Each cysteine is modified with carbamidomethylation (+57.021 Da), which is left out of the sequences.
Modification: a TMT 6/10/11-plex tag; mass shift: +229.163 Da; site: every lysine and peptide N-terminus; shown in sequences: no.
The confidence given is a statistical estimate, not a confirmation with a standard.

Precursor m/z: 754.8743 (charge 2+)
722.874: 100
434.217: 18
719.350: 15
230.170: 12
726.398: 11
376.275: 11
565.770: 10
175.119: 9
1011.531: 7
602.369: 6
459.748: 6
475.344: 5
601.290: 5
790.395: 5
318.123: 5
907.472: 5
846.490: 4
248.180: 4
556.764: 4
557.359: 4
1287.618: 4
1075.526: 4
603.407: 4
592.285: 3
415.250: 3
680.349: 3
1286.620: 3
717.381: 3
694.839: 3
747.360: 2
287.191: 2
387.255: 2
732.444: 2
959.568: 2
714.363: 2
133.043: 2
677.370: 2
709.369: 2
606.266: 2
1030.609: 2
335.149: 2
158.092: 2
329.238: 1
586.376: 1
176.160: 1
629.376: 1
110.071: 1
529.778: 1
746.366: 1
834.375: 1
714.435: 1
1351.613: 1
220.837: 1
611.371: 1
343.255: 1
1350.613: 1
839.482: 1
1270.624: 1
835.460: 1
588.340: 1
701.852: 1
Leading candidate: GQM(ox)IDIGDVCR
Confidence in the match: 99%
Modified residues: oxidation on M3 | Elemental formula: C58[13C]4H106N17[15N]O21S2 | Monoisotopic mass: 1507.7326 Da | Precursor error: +1.0 ppm | Share of listed intensity explained: 64% | Stretches of unproven order: M3-I4, G7-D8
What each peak is:
722.874: 100 precursor-CH4SO 2+
434.217: 18 y3
719.350: 15 y6
230.170: 12 tag ion
726.398: 11 b5-CH4SO
376.275: 11 ?
565.770: 10 ?
175.119: 9 y1
1011.531: 7 b8-CH4SO
602.369: 6 ?
459.748: 6 ?
475.344: 5 ?
601.290: 5 ?
790.395: 5 b5
318.123: 5 y2-NH3
907.472: 5 ?
846.490: 4 ?
248.180: 4 ?
556.764: 4 ?
557.359: 4 ?
1287.618: 4 ?
1075.526: 4 b8
603.407: 4 ?
592.285: 3 ?
415.250: 3 b2
680.349: 3 ?
1286.620: 3 ?
717.381: 3 ?
694.839: 3 ?
747.360: 2 ?
287.191: 2 b1
387.255: 2 a2
732.444: 2 ?
959.568: 2 ?
714.363: 2 ?
133.043: 2 C(cam) immonium
677.370: 2 ?
709.369: 2 ?
606.266: 2 y5
1030.609: 2 ?
335.149: 2 y2
158.092: 2 y1-NH3
329.238: 1 ?
586.376: 1 ?
176.160: 1 ?
629.376: 1 ?
110.071: 1 ?
529.778: 1 ?
746.366: 1 precursor-NH3 2+
834.375: 1 y7
714.435: 1 ?
1351.613: 1 ?
220.837: 1 ?
611.371: 1 b4-CH4SO
343.255: 1 ?
1350.613: 1 ?
839.482: 1 b6-CH4SO
1270.624: 1 b10-CH4SO
835.460: 1 ?
588.340: 1 ?
701.852: 1 ?

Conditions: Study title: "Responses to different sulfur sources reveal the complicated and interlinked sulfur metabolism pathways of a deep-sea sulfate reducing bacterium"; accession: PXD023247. The sample analysed here came from Oceanidesulfovibrio marinus. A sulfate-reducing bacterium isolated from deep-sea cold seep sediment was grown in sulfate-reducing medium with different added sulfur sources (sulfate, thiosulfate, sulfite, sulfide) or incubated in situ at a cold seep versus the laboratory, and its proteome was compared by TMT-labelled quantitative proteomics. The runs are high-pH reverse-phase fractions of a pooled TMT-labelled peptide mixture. Recorded for this sample: run type: fraction series; strain: CS1; material: cells. Digestion protease: trypsin. Instrument: Q Exactive Plus (fragmentation by HCD).